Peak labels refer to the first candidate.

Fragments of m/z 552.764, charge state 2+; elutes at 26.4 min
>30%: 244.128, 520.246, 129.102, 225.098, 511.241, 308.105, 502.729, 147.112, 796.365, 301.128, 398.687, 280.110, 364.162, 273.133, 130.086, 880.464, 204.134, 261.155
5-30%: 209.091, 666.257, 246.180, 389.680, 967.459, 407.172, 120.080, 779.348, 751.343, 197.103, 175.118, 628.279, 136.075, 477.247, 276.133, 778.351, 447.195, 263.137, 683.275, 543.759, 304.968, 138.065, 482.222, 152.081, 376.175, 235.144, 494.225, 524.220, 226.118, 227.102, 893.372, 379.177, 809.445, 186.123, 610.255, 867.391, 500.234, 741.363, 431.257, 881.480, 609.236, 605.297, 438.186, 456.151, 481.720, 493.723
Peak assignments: 147.112 = y1; 204.134 = y2; 364.162 = y3; 477.247 = y4; 605.297 = y5; 967.459 = y9; 225.098 = b2; 628.279 = b6; 741.363 = b7; 129.102 = y1-H2O; 130.086 = y1-NH3; 186.123 = y2-H2O; 197.103 = a2; 543.759 = prec-H2O 2+; 276.133 = GAF internal; 120.080 = F immonium
Assignment: HSGAFQLC[Carbamidomethyl]GK (confidence 99%)
Modified residues: carbamidomethylation on C8
Theoretical neutral mass: 1103.5182 Da
Cleavages seen: 7 of 9
Species: Mus musculus
Measured neutral mass: 1103.513 Da

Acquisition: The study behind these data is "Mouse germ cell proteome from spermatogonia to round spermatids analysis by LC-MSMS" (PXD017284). The sample analysed here came from Mus musculus. Proteolytic enzyme: trypsin. Peptides were fragmented with HCD and the spectra were recorded on Q Exactive HF.